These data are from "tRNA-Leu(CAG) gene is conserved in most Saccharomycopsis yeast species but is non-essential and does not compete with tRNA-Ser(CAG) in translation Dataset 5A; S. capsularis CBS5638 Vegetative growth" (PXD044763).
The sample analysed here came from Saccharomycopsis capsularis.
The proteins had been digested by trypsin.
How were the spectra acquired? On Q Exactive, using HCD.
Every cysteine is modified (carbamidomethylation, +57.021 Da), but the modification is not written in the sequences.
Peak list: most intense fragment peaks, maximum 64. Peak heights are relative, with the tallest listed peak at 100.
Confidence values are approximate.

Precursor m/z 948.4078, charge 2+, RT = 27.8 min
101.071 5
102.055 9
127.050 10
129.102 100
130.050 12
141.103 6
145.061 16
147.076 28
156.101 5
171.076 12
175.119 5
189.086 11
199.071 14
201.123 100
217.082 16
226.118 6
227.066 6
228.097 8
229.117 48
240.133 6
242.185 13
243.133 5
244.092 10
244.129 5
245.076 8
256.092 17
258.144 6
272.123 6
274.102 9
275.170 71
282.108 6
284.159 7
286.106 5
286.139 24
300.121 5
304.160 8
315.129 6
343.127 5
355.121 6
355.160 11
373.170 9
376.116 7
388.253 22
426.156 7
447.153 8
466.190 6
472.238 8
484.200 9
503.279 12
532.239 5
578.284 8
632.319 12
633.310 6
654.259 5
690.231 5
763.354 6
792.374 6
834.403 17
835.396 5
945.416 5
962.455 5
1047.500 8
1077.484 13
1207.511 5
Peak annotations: {"y1 +Q": 147.076, "y2 +K": 275.170, "y3 +I": 388.253, "y4 +D": 503.279, "y5 +E": 632.319, "y7 +AM": 834.403, "y8 +Q": 962.455, "y9 +D": 1077.484, "b2 +DI": 229.117, "b3 +G": 286.139, "b4 +S": 373.170, "y1-NH3": 130.050, "b4-H2O": 355.160, "b5-H2O": 484.200, "a2": 201.123, "a3": 258.144, "int. GS-H2O": 127.050, "int. GS": 145.061, "int. ST-H2O": 171.076, "int. ST": 189.086, "int. SE-H2O": 199.071, "int. SE": 217.082, "int. ED-H2O": 227.066, "int. IK": 242.185, "int. DQ": 244.092, "int. ED": 245.076, "int. GSE-H2O": 256.092, "int. GSE": 274.102, "int. DQA": 315.129, "int. MED": 376.116, "int. AMED": 447.153, "imm. Q": 101.071, "imm. E": 102.055}
Top hit: DIGSESTEDQAMEDIKQ - 0.99
Molecular formula: C75H122N20O35S | Calculated monoisotopic mass: 1894.8102 Da | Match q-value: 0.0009 | From protein: Alpha-S1-casein (CSN1S1, P02662) | Location: 58-74 | Neutral mass: 1894.801 Da | Order taken from the database: D1-I2, E5-E8, A11-M12